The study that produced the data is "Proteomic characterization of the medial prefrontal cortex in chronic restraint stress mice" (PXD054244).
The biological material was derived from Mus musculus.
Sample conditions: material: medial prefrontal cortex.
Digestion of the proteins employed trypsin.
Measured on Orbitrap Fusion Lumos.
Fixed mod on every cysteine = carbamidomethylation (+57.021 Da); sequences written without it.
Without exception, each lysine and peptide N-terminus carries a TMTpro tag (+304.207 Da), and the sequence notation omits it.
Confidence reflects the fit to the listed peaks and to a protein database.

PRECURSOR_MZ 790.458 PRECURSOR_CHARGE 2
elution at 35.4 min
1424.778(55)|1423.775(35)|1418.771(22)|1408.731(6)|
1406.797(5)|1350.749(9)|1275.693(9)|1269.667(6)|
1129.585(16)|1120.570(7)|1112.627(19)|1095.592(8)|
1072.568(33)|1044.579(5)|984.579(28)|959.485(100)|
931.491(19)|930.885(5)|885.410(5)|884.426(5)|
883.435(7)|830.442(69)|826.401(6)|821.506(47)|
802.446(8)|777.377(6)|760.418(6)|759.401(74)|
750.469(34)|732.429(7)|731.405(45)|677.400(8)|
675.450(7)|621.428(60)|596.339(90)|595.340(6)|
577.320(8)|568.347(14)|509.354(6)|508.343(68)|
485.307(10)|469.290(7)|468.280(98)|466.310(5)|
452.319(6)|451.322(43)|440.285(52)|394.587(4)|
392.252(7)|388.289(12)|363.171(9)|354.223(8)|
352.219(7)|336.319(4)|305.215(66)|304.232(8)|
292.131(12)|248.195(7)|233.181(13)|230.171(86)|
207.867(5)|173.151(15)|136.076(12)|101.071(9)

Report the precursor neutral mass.
That works out to 1578.901 Da: (m/z − 1.00728) × 2.

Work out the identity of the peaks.
y1 +K (451.322) | y2 +G (508.343) | y3 +L (621.428) | y4 +E (750.469) | y5 +A (821.506) | y6 +Y (984.579) | y7 +Q (1112.627) | b1 +Y (468.280) | b2 +Q (596.339) | b3 +Y (759.401) | b4 +A (830.442) | b5 +E (959.485) | b6 +L (1072.568) | b7 +G (1129.585) | y7-NH3 (1095.592) | a1 (440.285) | a2 (568.347) | a3 (731.405) | a4 (802.446) | a5 (931.491) | a6 (1044.579) | int. QY (292.131) | int. QYA (363.171) | immonium Q (101.071) | immonium Y (136.076) | tag ion (305.215)

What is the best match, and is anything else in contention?
YQYAELGK, probability 0.99

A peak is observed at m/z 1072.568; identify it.
Ion: b6. m/z: 1072.568. Corresponds to the first 6 residues (YQYAEL), charge 1+.

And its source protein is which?
Ubiquitin carboxyl-terminal hydrolase 9X (Usp9x, P70398), residues 2220 to 2227.